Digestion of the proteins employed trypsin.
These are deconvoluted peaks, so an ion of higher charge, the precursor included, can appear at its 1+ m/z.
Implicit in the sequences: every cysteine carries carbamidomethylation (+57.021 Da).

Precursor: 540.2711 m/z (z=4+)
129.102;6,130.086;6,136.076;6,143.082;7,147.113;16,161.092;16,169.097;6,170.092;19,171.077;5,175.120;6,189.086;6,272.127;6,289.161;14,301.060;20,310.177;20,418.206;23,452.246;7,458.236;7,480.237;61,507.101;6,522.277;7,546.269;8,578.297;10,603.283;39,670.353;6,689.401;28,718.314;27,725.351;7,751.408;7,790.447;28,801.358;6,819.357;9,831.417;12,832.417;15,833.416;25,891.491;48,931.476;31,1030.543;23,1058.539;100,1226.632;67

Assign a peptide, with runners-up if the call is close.
TPRPN[+0.9840]ASPHVPAITDGQENR 0.90

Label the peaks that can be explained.
169.097: internal-PA | 175.120: y(1) | 289.161: y(2) | 418.206: y(3) | 480.237: b(9)(2+) | 546.269: y(4) | 578.297: b(11)(2+) | 603.283: y(5) | 670.353: b(13)(2+) | 718.314: y(6) | 725.351: b(7) | 801.358: y(7)-18 | 819.357: y(7) | 1030.543: a(10) | 1058.539: b(10) | 1226.632: b(12)

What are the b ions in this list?
b7, b9, b10, b11, b12 and b13.

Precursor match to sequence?
Theory gives m/z 540.2713; the error is then -0.5 ppm.